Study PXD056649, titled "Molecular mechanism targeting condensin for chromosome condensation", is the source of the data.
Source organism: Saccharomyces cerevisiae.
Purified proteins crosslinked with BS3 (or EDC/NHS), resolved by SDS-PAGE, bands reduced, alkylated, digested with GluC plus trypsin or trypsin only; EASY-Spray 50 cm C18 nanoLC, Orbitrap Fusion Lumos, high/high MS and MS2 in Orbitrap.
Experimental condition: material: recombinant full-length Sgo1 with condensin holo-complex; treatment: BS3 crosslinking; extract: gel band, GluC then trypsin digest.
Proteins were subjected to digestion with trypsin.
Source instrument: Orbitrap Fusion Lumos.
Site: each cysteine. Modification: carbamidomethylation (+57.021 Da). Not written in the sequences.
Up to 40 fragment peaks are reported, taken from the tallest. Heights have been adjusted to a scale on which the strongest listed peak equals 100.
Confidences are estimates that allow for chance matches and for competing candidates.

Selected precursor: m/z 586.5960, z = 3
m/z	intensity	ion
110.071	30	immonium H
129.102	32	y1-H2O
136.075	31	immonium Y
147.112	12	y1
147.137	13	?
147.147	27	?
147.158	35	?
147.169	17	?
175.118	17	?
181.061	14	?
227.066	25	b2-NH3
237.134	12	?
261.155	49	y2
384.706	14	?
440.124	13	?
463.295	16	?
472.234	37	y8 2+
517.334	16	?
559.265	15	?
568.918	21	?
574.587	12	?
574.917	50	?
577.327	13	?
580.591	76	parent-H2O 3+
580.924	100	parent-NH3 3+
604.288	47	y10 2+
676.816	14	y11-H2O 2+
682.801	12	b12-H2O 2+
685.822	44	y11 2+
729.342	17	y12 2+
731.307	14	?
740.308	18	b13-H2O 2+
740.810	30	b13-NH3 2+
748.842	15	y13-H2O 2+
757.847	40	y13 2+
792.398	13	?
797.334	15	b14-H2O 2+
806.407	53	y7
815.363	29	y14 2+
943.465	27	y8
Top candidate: QDGSYTYHSTNKDNK [high]
Mass error: +0.5 ppm | Intensity explained: 69% | Cleavages seen: 9 of 14 | Measured neutral mass: 1756.766 Da